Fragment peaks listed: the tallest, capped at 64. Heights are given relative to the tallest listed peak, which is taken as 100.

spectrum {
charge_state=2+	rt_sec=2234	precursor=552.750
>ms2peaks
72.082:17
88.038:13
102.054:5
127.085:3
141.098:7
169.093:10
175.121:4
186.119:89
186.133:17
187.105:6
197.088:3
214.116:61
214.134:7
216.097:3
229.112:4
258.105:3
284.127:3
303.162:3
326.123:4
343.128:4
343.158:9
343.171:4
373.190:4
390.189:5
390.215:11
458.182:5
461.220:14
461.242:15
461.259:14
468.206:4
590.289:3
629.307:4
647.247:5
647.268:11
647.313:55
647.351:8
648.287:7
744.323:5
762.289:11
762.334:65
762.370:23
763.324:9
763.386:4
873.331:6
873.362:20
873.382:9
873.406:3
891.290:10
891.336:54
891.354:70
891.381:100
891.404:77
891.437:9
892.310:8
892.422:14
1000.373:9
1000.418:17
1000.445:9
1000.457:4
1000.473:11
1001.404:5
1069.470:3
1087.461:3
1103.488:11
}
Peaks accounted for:
m/z 175.121: y1 +R
m/z 390.215: y3 +SQ
m/z 461.242: y4 +A
m/z 590.289: y5 +E
m/z 647.313: y6 +G
m/z 762.334: y7 +D
m/z 891.381: y8 +E
m/z 214.116: b2 +NV
m/z 343.158: b3 +E
m/z 458.182: b4 +D
m/z 373.190: y3-NH3
m/z 629.307: y6-H2O
m/z 744.323: y7-H2O
m/z 873.362: y8-H2O
m/z 197.088: b2-NH3
m/z 326.123: b3-NH3
m/z 186.119: a2
m/z 216.097: int(SQ)
m/z 258.105: int(GEA)
m/z 72.082: imm V
m/z 88.038: imm D
m/z 102.054: imm E
Peptide candidates:
  NVEDGEASQR [99%]
Chemical formula: C42H69N15O20 | Share of listed intensity explained: 49% | Cleavages seen: 7 of 9 | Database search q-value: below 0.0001 | Organism: Limosilactobacillus reuteri

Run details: Sample conditions: organism: Lactobacillus reuteri; strain: ATCC 23272; material: cell pellet; time: 60 h growth; medium: MRS broth, anaerobic. The digestion used trypsin. MS used: TripleTOF 5600.